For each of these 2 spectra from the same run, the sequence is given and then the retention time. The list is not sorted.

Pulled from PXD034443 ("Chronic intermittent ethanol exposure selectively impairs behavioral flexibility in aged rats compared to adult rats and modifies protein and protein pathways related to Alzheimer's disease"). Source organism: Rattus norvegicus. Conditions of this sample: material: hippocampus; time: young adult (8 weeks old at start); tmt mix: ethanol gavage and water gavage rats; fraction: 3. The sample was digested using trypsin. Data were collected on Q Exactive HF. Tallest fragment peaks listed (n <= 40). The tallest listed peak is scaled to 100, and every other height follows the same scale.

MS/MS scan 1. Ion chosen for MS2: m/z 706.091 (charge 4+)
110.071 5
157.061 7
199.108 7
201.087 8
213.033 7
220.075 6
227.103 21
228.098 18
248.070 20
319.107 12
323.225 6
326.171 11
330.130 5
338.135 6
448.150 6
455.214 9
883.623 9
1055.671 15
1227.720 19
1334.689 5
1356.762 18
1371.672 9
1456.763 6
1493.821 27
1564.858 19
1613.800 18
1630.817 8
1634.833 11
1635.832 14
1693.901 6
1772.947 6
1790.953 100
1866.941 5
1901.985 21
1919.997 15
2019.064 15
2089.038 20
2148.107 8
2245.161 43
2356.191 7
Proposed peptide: SC(cam)AEEPEVEPEAHEGDGDK(tmtpro)K(tmtpro) (confident, 99%)
Peak identities:
- 110.071: imm H
- 199.108: int. EP-CO
- 201.087: int. AE
- 220.075: a2
- 227.103: int. EP
- 248.070: b2
- 319.107: b3
- 326.171: int. PEV
- 330.130: int. AEE
- 448.150: b4
- 455.214: int. EPEV
- 883.623: y2
- 1055.671: y4
- 1227.720: y6
- 1356.762: y7
- 1493.821: y8
- 1564.858: y9
- 1693.901: y10
- 1772.947: y11-H2O
- 1790.953: y11
- 1901.985: y12-H2O
- 1919.997: y12
- 2019.064: y13
- 2148.107: y14
- 2245.161: y15
- 2356.191: y16-H2O
RT (min): 36.4

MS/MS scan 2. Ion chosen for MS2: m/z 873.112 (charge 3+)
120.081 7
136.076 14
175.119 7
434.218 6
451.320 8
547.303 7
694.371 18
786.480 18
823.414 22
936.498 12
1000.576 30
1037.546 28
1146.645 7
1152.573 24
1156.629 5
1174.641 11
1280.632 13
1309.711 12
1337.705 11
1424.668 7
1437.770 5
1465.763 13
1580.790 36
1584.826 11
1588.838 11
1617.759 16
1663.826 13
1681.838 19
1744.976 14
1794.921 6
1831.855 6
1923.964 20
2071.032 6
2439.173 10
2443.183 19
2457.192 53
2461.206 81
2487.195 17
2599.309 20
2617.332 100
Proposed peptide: (tmtpro)-LRPDVN(deam)SSYQDTLEFLMAGR (confident, 98%)
Peak identities:
- 120.081: imm F
- 136.076: imm Y
- 175.119: y1
- 434.218: y4
- 547.303: y5
- 694.371: y6
- 786.480: b4
- 823.414: y7
- 936.498: y8
- 1000.576: b6
- 1037.546: y9
- 1146.645: a8
- 1152.573: y10
- 1156.629: b8-H2O
- 1174.641: b8
- 1280.632: y11
- 1309.711: a9
- 1337.705: b9
- 1437.770: a10
- 1465.763: b10
- 1580.790: b11
- 1617.759: y14
- 1663.826: b12-H2O
- 1681.838: b12
- 1794.921: b13
- 1831.855: y16
- 1923.964: b14
- 2071.032: b15
- 2617.332: prec
RT (min): 99.6